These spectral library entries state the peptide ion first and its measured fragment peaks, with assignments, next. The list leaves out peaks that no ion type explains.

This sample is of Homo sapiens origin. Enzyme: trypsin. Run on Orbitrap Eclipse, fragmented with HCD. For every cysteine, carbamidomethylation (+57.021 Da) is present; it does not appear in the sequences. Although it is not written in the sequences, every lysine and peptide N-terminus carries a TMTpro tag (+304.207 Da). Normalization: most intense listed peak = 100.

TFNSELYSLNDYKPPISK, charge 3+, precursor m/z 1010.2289
136.075 (7%) = imm Y;
305.213 (35%) = intact tag;
406.260 (17%) = b1;
451.318 (14%) = y1;
538.349 (25%) = y2;
596.371 (7%) = int(YK);
667.371 (11%) = b3;
748.486 (26%) = y4;
754.401 (7%) = b4;
845.538 (100%) = y5;
883.444 (26%) = b5;
996.528 (22%) = b6;
1159.591 (7%) = b7;
1588.772 (7%) = b11;
1751.842 (6%) = b12
How sure: confident

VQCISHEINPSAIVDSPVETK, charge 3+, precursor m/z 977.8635
110.071 (100%) = imm H;
256.129 (23%) = int(PSA);
305.214 (30%) = intact tag;
404.282 (32%) = b1;
451.320 (41%) = y1;
506.272 (35%) = b6-H2O++;
515.277 (45%) = b6++;
532.339 (57%) = b2;
552.365 (37%) = y2;
579.798 (73%) = b7++;
681.410 (39%) = y3;
692.372 (60%) = b3;
693.366 (27%) = b9++;
805.456 (41%) = b4;
877.532 (31%) = y5;
892.489 (67%) = b5
How sure: confident